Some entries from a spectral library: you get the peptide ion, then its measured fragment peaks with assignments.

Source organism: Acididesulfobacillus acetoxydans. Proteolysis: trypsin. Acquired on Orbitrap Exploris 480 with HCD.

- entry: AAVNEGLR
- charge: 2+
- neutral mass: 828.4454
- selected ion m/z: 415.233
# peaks
- 115.09 [28] a(2)
- 129.10 [12]
- 143.08 [27] b(2)
- 143.12 [9] internal AV-CO
- 171.11 [6] internal AV
- 173.13 [6]
- 175.12 [24] y(1)
- 197.13 [7]
- 201.12 [15]
- 214.12 [6] internal VN
- 226.16 [10]
- 227.16 [10]
- 229.12 [14]
- 244.17 [49]
- 245.17 [66]
- 257.18 [5]
- 300.70 [26]
- 301.19 [22]
- 302.19 [51]
- 345.23 [19] y(3)
- 365.22 [9]
- 470.29 [11]
- 474.27 [23] y(4)
- 487.31 [7]
- 513.35 [19]
- 571.29 [14] y(5)-NH3
- 583.37 [14]
- 588.31 [100] y(5)
- 599.28 [7]
- 600.40 [10]
- 628.38 [9]
- 654.40 [5]
- 670.36 [6] y(6)-NH3
- 672.41 [4]
- 687.38 [58] y(6)
- 698.35 [6]
- 712.42 [7]
- 713.40 [5]
- 729.44 [12]
- 758.42 [10] y(7)
Posterior probability: 99%

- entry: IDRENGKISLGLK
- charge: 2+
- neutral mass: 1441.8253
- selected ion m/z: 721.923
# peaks
- 110.07 [13]
- 129.10 [57] y(1)-H2O
- 147.11 [17] y(1)
- 175.07 [12]
- 215.14 [100]
- 260.20 [11] y(2)
- 317.22 [26] y(3)
- 398.21 [19] b(7)-H2O^2+
- 442.75 [12]
- 461.17 [14]
- 517.34 [18] y(5)
- 581.27 [10]
- 592.83 [12]
- 607.87 [26] y(11)^2+
- 616.28 [11]
- 634.87 [18]
- 648.88 [15] b(12)^2+
- 649.37 [12]
- 657.87 [15]
- 658.36 [21]
- 695.39 [18]
- 704.36 [18]
- 706.35 [10]
- 712.92 [20] parent-H2O^2+
- 713.41 [41] parent-NH3^2+
- 738.38 [14]
- 763.39 [11]
- 813.43 [12] b(7)
- 849.09 [15]
- 884.50 [18]
- 886.11 [15]
- 891.79 [22]
- 892.12 [38]
- 898.51 [12] a(8)
- 926.51 [11] b(8)
- 983.00 [11]
- 983.51 [16]
- 1047.54 [13]
- 1051.06 [13]
- 1126.62 [16] b(10)
Posterior probability: 99%

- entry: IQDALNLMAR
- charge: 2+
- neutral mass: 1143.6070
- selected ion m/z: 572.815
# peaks
- 100.39 [4]
- 101.07 [5] imm Q
- 120.08 [3]
- 129.10 [5]
- 131.12 [22]
- 175.12 [6] y(1)
- 197.13 [2]
- 208.10 [3]
- 214.16 [2] a(2)
- 225.12 [9] b(2)-NH3
- 227.07 [2]
- 242.15 [15] b(2)
- 244.09 [6] internal QD
- 244.17 [2]
- 246.16 [4] y(2)
- 274.19 [3]
- 300.16 [2] internal DAL
- 315.13 [3] internal QDA
- 357.18 [8] b(3)
- 377.20 [8] y(3)
- 383.20 [2]
- 411.19 [2] b(4)-NH3
- 428.22 [4] b(4)
- 490.28 [8] y(4)
- 507.27 [17] y(9)-H2O^2+
- 527.28 [2]
- 555.29 [2]
- 587.30 [3] y(5)-NH3
- 604.33 [26] y(5)
- 638.32 [2] b(6)-NH3
- 717.41 [19] y(6)
- 744.40 [2]
- 759.43 [3]
- 773.46 [3]
- 788.45 [26] y(7)
- 833.44 [2]
- 886.45 [3] y(8)-NH3
- 903.48 [100] y(8)
- 1014.51 [16] y(9)-NH3
- 1031.54 [14] y(9)
Posterior probability: 99%

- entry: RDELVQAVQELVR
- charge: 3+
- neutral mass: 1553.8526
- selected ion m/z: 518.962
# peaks
- 120.08 [100]
- 129.10 [64]
- 162.12 [22]
- 173.13 [41]
- 252.91 [22]
- 514.27 [85] b(4)
- 516.32 [38] y(4)
- 586.33 [36]
- 613.34 [72] b(5)
- 644.38 [99] y(5)
- 710.21 [35]
- 743.43 [32] y(6)
- 774.16 [60]
- 812.43 [45] b(7)
- 814.47 [36] y(7)
- 942.54 [35] y(8)
- 1417.09 [32]
Posterior probability: 99%

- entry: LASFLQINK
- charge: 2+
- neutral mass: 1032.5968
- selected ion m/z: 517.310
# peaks
- 101.07 [34] imm Q
- 104.05 [25]
- 110.07 [18]
- 115.09 [45]
- 120.08 [55] imm F
- 129.10 [68] y(1)-H2O
- 136.08 [21]
- 143.08 [27]
- 143.12 [29]
- 147.11 [28] y(1)
- 157.13 [100] a(2)
- 169.13 [37]
- 171.11 [19]
- 175.12 [31]
- 185.13 [80] b(2)
- 207.11 [22]
- 217.14 [22]
- 237.13 [57]
- 242.15 [32]
- 261.16 [36] y(2)
- 372.19 [29]
- 374.24 [22] y(3)
- 400.23 [28]
- 429.21 [32]
- 470.25 [22]
- 474.27 [46]
- 476.25 [19] internal SFLQ
- 502.30 [19] y(4)
- 547.30 [34]
- 605.32 [19]
- 615.39 [46] y(5)
- 660.38 [30] b(6)
- 662.33 [53]
- 698.48 [27]
- 753.40 [43]
- 788.45 [29]
- 808.41 [36]
- 849.48 [100] y(7)
- 920.53 [46] y(8)
- 921.51 [21]
Posterior probability: 99%